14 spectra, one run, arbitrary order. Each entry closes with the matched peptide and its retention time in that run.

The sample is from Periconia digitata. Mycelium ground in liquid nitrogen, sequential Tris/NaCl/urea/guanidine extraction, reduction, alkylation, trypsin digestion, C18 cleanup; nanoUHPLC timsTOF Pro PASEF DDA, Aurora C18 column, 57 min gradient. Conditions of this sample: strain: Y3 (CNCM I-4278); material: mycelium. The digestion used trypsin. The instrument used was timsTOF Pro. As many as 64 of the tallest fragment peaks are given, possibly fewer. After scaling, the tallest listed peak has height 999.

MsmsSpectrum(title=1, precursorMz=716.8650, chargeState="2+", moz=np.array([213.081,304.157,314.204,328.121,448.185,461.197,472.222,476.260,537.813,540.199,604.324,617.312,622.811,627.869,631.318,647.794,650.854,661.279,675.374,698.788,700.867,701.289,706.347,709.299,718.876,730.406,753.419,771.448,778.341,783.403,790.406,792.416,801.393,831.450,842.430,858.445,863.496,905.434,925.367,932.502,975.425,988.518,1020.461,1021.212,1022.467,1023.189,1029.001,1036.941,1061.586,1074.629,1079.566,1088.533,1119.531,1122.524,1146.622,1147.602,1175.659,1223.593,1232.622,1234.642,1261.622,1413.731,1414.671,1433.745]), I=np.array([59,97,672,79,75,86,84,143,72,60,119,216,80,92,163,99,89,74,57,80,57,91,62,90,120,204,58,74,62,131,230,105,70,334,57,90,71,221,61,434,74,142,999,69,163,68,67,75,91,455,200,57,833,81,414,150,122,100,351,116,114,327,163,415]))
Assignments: y5 604.324; y6 790.406; y7 905.434; y8 1020.461; y9 1119.531; y10 1232.622; b3 314.204
Likeliest peptide: SLLVDDWENITK
Conf.: confident
Recorded at 35.6 min

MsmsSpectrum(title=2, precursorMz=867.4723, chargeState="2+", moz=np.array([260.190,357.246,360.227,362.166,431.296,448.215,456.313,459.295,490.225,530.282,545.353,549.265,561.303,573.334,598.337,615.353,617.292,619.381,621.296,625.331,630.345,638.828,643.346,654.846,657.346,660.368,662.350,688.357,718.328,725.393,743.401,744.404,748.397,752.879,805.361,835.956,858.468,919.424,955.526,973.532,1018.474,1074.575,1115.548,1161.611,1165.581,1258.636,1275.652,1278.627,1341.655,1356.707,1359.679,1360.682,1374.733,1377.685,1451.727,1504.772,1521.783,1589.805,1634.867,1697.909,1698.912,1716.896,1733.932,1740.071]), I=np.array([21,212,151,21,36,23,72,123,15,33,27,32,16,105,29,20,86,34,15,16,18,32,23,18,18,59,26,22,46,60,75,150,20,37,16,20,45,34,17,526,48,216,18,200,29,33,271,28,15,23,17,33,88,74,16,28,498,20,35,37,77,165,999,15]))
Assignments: y3 357.246; y4 456.313; y5 619.381; y8 973.532; y9 1074.575; y10 1161.611; y11 1275.652; y12 1374.733; y13 1521.783; y14 1634.867; b3 360.227; b4 459.295; b5 573.334; b6 660.368; b8 858.468; b11 1278.627; b12 1377.685; y8-H2O 955.526; y11-NH3 1258.636; y12-H2O 1356.707; y13-NH3 1504.772; y13-NH3++ 752.879; b6-NH3 643.346; b7-H2O 743.401; b12-H2O 1359.679; b12-NH3 1360.682; a4 431.296; prec 1733.932; int(FVNS) 448.215; int(PQEYV) 617.292
Likeliest peptide: VLFVNSTPQEYVPLK
Conf.: confident
Recorded at 34.1 min

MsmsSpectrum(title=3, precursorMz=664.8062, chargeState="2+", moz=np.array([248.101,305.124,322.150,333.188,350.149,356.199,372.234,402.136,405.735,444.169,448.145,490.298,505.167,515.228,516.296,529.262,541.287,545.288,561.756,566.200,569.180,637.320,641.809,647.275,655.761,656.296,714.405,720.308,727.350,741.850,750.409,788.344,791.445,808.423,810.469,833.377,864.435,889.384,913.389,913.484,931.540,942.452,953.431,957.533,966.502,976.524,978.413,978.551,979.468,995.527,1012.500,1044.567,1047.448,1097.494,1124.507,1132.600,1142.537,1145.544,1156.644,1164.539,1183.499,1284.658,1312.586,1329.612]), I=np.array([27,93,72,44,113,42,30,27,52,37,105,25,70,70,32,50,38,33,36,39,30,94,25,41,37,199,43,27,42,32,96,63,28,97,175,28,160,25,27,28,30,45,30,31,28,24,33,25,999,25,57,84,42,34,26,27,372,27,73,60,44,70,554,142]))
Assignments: y5 637.320; y6 750.409; y8 864.435; y9 979.468; y10 1142.537; b2 350.149; y10-H2O 1124.507; a2 322.150; prec-NH3++ 656.296
Likeliest peptide: WYDGGIDVFEK
Conf.: confident
Recorded at 33.5 min

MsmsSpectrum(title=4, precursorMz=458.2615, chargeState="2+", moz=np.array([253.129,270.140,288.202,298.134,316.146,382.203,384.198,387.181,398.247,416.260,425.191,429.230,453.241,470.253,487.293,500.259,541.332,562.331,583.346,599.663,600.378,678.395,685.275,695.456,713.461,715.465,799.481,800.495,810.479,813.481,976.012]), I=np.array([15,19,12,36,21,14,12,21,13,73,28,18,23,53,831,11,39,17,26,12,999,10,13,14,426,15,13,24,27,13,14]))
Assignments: y2 288.202; y3 416.260; y4 487.293; y5 600.378; y6 713.461; y7 800.495; b3 316.146; b4 429.230; b5 500.259; y3-H2O 398.247; y5-NH3 583.346; b3-H2O 298.134
Likeliest peptide: DSLIAQIR
Conf.: confident
Recorded at 26.0 min

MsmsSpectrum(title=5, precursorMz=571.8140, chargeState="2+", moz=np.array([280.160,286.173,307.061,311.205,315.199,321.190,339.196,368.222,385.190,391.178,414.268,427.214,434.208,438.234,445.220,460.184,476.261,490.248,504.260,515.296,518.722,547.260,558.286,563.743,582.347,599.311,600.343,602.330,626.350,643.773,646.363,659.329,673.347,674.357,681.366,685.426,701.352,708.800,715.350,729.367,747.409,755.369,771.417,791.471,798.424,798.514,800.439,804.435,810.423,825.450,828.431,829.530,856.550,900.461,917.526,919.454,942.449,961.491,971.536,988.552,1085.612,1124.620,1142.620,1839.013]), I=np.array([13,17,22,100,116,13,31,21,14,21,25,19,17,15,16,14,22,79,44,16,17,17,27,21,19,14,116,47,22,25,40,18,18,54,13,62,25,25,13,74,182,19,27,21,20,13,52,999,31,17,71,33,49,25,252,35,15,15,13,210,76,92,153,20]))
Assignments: y3 315.199; y4 414.268; y5 600.343; y6 747.409; y7 804.435; y8 917.526; y9 988.552; y10 1085.612; b4 339.196; b7 729.367; b8 828.431; y9-NH3 971.536; b4-H2O 321.190; b8-H2O 810.423; a4 311.205; a8 800.439; prec 1142.620
Likeliest peptide: GPAIGFWVPAK
Conf.: confident
Recorded at 32.9 min

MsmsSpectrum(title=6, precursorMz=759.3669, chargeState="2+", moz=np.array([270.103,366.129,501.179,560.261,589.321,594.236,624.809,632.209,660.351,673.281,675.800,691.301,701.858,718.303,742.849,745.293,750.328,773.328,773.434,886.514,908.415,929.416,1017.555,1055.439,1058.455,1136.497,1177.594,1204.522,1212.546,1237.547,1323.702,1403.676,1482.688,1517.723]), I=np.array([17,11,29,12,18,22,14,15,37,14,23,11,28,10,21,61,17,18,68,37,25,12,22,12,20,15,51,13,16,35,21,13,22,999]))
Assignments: y5 589.321; y6 660.351; y7 773.434; y8 886.514; y9 1017.555; y10 1177.594; y11++ 624.809; y13++ 701.858; b3 270.103; b5 501.179; b6 632.209; b7 745.293; b9 929.416; b10 1058.455; prec 1517.723
Likeliest peptide: DPGAC[+57.0215]MILAELAEK
Conf.: confident
Recorded at 37.9 min

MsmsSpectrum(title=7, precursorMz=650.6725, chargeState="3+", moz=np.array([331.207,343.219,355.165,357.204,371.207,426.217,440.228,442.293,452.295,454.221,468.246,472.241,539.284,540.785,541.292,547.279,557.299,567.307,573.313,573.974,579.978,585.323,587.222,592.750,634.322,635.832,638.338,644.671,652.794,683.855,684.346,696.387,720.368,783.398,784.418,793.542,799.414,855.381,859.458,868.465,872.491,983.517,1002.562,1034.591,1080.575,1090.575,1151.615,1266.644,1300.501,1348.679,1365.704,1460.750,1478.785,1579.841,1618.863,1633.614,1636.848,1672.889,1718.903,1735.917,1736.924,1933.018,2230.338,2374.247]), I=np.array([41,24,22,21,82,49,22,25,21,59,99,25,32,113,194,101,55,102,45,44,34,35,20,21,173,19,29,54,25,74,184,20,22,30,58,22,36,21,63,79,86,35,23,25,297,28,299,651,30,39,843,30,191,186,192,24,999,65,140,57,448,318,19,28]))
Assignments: y3 331.207; y5 547.279; y6 684.346; y7 783.398; y9 983.517; y10++ 540.785; y11 1151.615; y12 1266.644; y13 1365.704; y14 1478.785; y15 1579.841; y16 1636.848; y17 1735.917; y17++ 868.465; b5 472.241; b6 585.323; b8 799.414; b11 1080.575; y13-NH3 1348.679; y14-H2O 1460.750; y16-H2O 1618.863; y17-NH3 1718.903; y17-H2O++ 859.458; b5-H2O 454.221; b6-H2O 567.307; prec-H2O+++ 644.671
Likeliest peptide: DVVGTLVDAPLSVHTDGVR
Conf.: confident
Recorded at 33.9 min

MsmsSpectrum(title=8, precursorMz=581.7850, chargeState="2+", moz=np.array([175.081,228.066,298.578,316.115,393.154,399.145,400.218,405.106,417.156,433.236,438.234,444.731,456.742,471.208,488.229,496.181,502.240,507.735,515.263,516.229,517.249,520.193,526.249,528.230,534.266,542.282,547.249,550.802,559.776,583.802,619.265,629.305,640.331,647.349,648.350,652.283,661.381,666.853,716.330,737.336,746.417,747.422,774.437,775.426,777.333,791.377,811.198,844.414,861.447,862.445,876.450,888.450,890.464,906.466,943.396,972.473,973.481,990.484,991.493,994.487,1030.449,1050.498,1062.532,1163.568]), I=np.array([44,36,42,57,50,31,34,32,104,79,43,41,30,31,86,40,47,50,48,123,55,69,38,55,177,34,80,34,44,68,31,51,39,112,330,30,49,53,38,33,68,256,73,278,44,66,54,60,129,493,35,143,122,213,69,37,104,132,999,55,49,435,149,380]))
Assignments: y4 534.266; y5 647.349; y6 746.417; y7 861.447; y8 990.484; b4 417.156; b5 516.229; b6 629.305; y4-NH3 517.249; y7-NH3 844.414; y8-H2O 972.473; b4-H2O 399.145; a5 488.229
Likeliest peptide: TAEDVLNC[+57.0215]LK
Conf.: confident
Recorded at 27.1 min

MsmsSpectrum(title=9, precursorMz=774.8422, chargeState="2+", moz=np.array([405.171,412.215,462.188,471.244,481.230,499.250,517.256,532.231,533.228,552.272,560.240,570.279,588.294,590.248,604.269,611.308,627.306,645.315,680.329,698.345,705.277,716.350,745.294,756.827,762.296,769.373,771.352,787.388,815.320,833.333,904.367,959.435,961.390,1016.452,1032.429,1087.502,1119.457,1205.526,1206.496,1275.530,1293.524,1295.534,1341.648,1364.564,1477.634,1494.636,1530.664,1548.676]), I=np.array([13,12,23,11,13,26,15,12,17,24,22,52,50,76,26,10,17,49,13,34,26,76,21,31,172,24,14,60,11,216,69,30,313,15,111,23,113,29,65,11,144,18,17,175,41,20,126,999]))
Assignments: y3 405.171; y4 462.188; y5 533.228; y6 590.248; y7 705.277; y8 762.296; y9 833.333; y10 904.367; y11 961.390; y12 1032.429; y13 1119.457; y13++ 560.240; y14 1206.496; y15 1293.524; y16 1364.564; y17 1477.634; b6 517.256; b7 588.294; b8 645.315; b9 716.350; b10 787.388; b12 959.435; b13 1016.452; b14 1087.502; y9-H2O 815.320; y15-H2O 1275.530; b5-H2O 412.215; b6-H2O 499.250; b7-H2O 570.279; b8-H2O 627.306; b9-H2O 698.345; b10-H2O 769.373; prec 1548.676
Likeliest peptide: ALASSSAGAAGDGAGDDR
Conf.: confident
Recorded at 10.1 min

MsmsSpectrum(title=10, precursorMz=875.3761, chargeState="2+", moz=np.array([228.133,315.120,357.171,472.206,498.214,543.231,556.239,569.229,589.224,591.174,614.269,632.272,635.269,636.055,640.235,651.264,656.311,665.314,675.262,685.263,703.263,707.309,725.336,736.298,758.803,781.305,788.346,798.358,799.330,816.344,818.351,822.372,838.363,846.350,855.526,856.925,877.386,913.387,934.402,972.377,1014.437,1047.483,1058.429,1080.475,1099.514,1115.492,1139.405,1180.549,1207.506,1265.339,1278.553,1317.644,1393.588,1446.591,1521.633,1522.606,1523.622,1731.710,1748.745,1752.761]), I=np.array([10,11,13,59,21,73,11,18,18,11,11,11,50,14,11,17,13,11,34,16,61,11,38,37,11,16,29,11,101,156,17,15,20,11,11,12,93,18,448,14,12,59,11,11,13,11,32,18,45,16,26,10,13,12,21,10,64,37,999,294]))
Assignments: y5 635.269; y6 736.298; y8 934.402; y9 1047.483; y10 1207.506; y11 1278.553; y12 1393.588; y13 1522.606; y14++ 818.351; b2 228.133; b3 357.171; b4 472.206; b5 543.231; b6 703.263; b7 816.344; b8 913.387; b9 1014.437; b10 1115.492; b13 1446.591; b6-H2O 685.263; b7-H2O 798.358; b7-NH3 799.330; a7 788.346
Likeliest peptide: NLEDAC[+57.0215]LPTTSDEER
Conf.: confident
Recorded at 22.5 min

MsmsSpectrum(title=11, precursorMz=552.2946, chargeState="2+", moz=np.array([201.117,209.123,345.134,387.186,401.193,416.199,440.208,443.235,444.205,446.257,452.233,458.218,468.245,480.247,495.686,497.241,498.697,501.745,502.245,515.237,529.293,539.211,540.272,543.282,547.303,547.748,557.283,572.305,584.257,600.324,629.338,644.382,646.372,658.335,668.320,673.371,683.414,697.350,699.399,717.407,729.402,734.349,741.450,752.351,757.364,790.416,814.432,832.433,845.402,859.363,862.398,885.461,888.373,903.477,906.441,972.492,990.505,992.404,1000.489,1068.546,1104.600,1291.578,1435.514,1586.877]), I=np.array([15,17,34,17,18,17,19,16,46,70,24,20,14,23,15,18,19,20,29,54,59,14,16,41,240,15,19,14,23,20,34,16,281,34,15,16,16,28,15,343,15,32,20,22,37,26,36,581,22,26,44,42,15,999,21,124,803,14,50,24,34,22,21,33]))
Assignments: y4 446.257; y5 547.303; y6 646.372; y7 717.407; y8 832.433; y9 903.477; y10 990.505; b4 387.186; b5 458.218; b6 557.283; b7 658.335; y5-H2O 529.293; y6-NH3 629.338; y7-H2O 699.399; y9-H2O 885.461; y9-H2O++ 443.235; y10-H2O 972.492; b5-H2O 440.208; b8-H2O 697.350
Likeliest peptide: LSADAVTGIEK
Conf.: confident
Recorded at 20.2 min

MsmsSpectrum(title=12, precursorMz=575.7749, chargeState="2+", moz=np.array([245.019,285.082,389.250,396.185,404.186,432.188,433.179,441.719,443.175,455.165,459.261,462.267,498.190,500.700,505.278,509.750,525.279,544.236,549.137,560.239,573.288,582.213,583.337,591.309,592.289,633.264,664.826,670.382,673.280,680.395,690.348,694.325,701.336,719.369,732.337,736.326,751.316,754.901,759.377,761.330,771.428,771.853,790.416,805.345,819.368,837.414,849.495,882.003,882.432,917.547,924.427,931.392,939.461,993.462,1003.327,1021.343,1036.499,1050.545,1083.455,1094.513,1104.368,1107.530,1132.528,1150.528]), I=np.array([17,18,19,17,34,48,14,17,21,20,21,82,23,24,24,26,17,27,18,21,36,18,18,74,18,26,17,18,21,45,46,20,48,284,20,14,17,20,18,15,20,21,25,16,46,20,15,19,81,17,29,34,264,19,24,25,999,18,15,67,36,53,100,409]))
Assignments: y4 462.267; y5 591.309; y6 719.369; y7 882.432; y7++ 441.719; y8 939.461; y9 1036.499; b5 432.188; b6 560.239; y9-H2O++ 509.750
Likeliest peptide: GGPGYQEPFAK
Conf.: confident
Recorded at 16.8 min

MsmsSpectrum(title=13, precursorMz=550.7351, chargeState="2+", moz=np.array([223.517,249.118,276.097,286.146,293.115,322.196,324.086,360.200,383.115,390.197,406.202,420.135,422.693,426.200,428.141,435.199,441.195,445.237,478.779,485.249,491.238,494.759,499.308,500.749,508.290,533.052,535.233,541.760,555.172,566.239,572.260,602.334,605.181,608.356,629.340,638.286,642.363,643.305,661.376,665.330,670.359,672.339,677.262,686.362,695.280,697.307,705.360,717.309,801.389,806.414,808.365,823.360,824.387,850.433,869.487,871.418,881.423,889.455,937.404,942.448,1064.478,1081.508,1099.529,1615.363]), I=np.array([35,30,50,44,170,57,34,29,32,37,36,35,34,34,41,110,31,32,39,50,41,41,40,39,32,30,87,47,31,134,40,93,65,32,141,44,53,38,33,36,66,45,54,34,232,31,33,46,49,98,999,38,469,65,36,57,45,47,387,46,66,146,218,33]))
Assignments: y4 435.199; y5 566.239; y6 695.280; y7 808.365; y8 937.404; b2 293.115; b4 535.233; int(MGAC[+57.0215]) 420.135
Likeliest peptide: YELEMGAC[+57.0215]K
Conf.: confident
Recorded at 18.2 min

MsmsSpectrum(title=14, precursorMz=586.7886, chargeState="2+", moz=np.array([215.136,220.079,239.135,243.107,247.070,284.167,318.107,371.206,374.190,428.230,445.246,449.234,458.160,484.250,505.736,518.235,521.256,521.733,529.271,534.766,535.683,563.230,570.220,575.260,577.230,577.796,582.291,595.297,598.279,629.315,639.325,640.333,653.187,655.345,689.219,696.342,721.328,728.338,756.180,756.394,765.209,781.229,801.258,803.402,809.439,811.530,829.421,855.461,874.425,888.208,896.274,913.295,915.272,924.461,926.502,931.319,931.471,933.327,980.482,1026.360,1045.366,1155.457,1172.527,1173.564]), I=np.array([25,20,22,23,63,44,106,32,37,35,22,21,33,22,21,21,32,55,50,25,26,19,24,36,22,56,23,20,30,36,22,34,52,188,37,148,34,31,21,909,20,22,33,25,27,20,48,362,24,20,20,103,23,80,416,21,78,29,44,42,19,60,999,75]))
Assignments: y2 284.167; y3 371.206; y6 655.345; y7 756.394; y8 855.461; y8++ 428.230; y9 926.502; y10++ 529.271; b2 247.070; b3 318.107; b5 518.235; b6 575.260; prec-H2O++ 577.796
Likeliest peptide: DMAVTGNLSHK
Conf.: confident
Recorded at 12.3 min